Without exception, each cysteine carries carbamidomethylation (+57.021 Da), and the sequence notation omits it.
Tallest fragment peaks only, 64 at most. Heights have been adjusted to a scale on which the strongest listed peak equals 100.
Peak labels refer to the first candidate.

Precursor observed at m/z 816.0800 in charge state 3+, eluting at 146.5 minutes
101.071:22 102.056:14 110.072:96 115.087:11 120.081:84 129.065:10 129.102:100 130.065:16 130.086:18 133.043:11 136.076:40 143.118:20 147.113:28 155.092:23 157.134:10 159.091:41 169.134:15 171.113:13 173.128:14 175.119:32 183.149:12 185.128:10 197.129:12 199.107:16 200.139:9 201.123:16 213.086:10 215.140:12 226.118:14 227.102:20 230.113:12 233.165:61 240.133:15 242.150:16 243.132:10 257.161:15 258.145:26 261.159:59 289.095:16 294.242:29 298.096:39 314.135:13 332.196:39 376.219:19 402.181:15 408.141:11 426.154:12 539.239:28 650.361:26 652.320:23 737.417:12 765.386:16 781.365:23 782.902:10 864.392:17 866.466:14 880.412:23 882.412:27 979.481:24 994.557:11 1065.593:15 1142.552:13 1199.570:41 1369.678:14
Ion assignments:
y1 +K	147.113
y3 +TQ	376.219
y6 +TFL	737.417
y7 +E	866.466
y8 +K	994.557
y9 +A	1065.593
y13++	782.902
b2 +HC	298.096
b3 +Q	426.154
b4 +L	539.239
b5 +L	652.320
b6 +E	781.365
b7 +T	882.412
y1-H2O	129.102
y1-NH3	130.086
y2-H2O	257.161
y2-NH3	258.145
b3-H2O	408.141
PES internal	314.135
CQL internal	402.181
imm(Q)	101.071
imm(E)	102.056
imm(H)	110.072
imm(F)	120.081
imm(C(cam))	133.043
imm(W)	159.091
Top candidate: HCQLLETPESWAKETFLTQK
Conf.: 0.90
Close rivals: none in contention
Monoisotopic mass: 2445.1998 Da; Precursor error: +7.5 ppm; Intensity explained: 49%; Backbone bonds with an ion: 12 of 19

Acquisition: Taxon: Homo sapiens. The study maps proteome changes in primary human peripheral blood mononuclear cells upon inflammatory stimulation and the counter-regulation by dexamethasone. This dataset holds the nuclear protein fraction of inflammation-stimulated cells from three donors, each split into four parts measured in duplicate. Experimental condition: material: peripheral blood mononuclear cells; treatment: inflammatory stimulation; extract: nuclear proteins; method: Q Exactive LC-MS/MS. The peptides result from digestion with trypsin. Spectra were acquired by HCD fragmentation.